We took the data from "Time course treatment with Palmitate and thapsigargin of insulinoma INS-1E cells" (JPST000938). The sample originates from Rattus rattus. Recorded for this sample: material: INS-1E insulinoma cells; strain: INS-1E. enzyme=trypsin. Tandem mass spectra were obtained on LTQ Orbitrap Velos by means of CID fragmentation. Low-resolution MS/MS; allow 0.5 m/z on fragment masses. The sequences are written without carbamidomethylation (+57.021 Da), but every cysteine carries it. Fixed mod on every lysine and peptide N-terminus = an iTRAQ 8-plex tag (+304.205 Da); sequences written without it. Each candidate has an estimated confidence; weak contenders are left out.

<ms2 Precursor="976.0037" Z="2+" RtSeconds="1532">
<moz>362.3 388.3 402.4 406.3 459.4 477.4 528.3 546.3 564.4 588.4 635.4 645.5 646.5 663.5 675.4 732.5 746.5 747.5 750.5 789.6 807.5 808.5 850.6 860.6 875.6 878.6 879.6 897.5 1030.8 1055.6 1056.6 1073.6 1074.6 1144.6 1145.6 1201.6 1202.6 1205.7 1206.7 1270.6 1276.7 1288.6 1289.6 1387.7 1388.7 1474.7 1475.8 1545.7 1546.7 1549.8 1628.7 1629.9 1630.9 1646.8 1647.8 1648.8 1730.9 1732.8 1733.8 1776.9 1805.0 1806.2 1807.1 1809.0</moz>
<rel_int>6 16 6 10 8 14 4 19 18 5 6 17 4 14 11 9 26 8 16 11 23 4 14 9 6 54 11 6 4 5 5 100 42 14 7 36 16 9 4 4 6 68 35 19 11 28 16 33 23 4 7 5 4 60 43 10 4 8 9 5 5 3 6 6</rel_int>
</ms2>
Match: TASVSGAPTEASGEQVR - firm, 99%
Modified residues: only the fixed ones | Chemical formula: C73[13C]7H135N24[15N]O31 | Calculated mass: 1949.9961 Da | Error: -1.7 ppm | Bonds covered: 13 of 16 | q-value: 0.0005 | Neutral mass: 1949.993 Da | Stretches of unproven order: P8-T9, G13-E14, Q15-V16
Fragment assignments:
mz,ion
1073.6,y10
1288.6,y13
878.6,b7
1074.6,y10 isotope
1201.6,y12
1289.6,y13 isotope
1545.7,y16
1474.7,y15
746.5,y7
1546.7,y16 isotope
807.5,b6
546.3,b3-H2O
1387.7,y14
564.4,b3
645.5,b4-H2O
1475.8,y15 isotope
1202.6,y12 isotope
750.5,b5
477.4,b2
663.5,b4
850.6,a7
1144.6,y11
879.6,b7 isotope
675.4,y6
1388.7,y14 isotope
789.6,b6-H2O
406.3,b1
1205.7,b10
860.6,b7-H2O
732.5,b5-H2O
459.4,b2-H2O
747.5,y7 isotope
1145.6,y11 isotope
635.4,a4
1276.7,b11
402.4,y3
875.6,y8
1056.6,y10-NH3
1776.9,b16
1055.6,y10-H2O
588.4,y5
646.5,b4-H2O isotope
1206.7,b10 isotope
1549.8,b14
528.3,y10-H2O++
1270.6,y13-H2O
808.5,b6 isotope